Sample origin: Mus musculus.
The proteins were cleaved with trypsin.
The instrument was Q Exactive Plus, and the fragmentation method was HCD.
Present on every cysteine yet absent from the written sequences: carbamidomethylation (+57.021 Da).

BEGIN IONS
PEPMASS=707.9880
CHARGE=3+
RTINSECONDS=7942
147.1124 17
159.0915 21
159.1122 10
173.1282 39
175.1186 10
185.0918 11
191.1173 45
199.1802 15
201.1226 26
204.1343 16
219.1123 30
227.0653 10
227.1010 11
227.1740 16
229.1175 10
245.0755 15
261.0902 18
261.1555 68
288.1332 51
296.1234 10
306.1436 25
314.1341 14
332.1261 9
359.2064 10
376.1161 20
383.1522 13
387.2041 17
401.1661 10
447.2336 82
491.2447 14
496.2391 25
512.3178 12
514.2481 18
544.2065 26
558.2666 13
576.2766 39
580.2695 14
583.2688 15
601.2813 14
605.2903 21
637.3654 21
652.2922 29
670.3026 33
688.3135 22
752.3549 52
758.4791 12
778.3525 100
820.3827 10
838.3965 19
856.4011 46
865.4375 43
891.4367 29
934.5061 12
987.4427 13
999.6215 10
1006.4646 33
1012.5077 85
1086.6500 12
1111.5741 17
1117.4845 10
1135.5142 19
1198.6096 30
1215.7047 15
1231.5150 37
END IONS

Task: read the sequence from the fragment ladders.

The neutral mass calculated from the precursor m/z 707.9880 and charge 3+ is 2120.942 Da.

y ions in order from the C-terminus, measured from water plus a proton (19.018):
y1 147.1124: +128.0946 = K
y2 204.1343: +57.0219 = G
y3 261.1555: +57.0212 = G
y4 447.2336: +186.0781 = W
y5 576.2766: +129.0430 = E
y7 778.3525: +202.0759 = tentatively A + M, or D + S, or T + T, order unknown
y8 891.4367: +113.0842 = L/I
y9 1006.4646: +115.0279 = D
y10 1135.5142: +129.0496 = E
What remains between the final y ion and the whole peptide (MH+)? 986.44 = an unassigned stretch

The b series is read from the N-terminus and starts from a proton (1.007):
b2 185.0918: +184.0845 = tentatively P + S, order unknown
b3 314.1341: +129.0423 = E
b4 401.1661: +87.0320 = S
b5 514.2481: +113.0820 = L/I
b6 601.2813: +87.0332 = S
b7 688.3135: +87.0322 = S
b9 856.4011: +168.0876 = tentatively A + P, order unknown
b10 987.4427: +131.0416 = M
b12 1231.5150: +244.0723 = tentatively D + E, or M(+15.99) + P, order unknown

From these steps alone: {184.0845}ESLSS{168.0876}MEDL{202.0759}EWGGK. I and L are not distinguished.

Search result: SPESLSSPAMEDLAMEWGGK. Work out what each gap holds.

184.0845 Da is SP, whose residues add up to 184.085.
168.0876 Da is PA, whose residues add up to 168.090.
202.0759 Da is AM, whose residues add up to 202.078.
Peptide mass: 2120.939 Da (calculated).

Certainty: 98%
Fragment ions: 147.1124: y1, 159.0915: immonium W, 173.1282: int(SL-CO), 185.0918: b2, 201.1226: int(SL), 204.1343: y2, 227.0653: int(ED-H2O), 227.1010: int(PE), 229.1175: int(DL), 245.0755: int(ED), 261.0902: int(ME), 261.1555: y3, 296.1234: b3-H2O, 314.1341: b3, 332.1261: int(AME), 376.1161: int(MED), 383.1522: b4-H2O, 401.1661: b4, 447.2336: y4, 496.2391: b5-H2O, 514.2481: b5, 544.2065: int(PAMED), 558.2666: y5-H2O, 576.2766: y5, 583.2688: b6-H2O, 601.2813: b6, 670.3026: b7-H2O, 688.3135: b7, 778.3525: y7, 838.3965: b9-H2O, 856.4011: b9, 891.4367: y8, 987.4427: b10, 1006.4646: y9, 1135.5142: y10, 1231.5150: b12
Likely interfering peptide: AFSVFLFNTENK [z=2] - 219.1123: b2, 306.1436: b3, 491.2447: y4, 605.2903: y5, 752.3549: y6, 865.4375: y7, 1012.5077: y8, 1111.5741: y9, 1198.6096: y10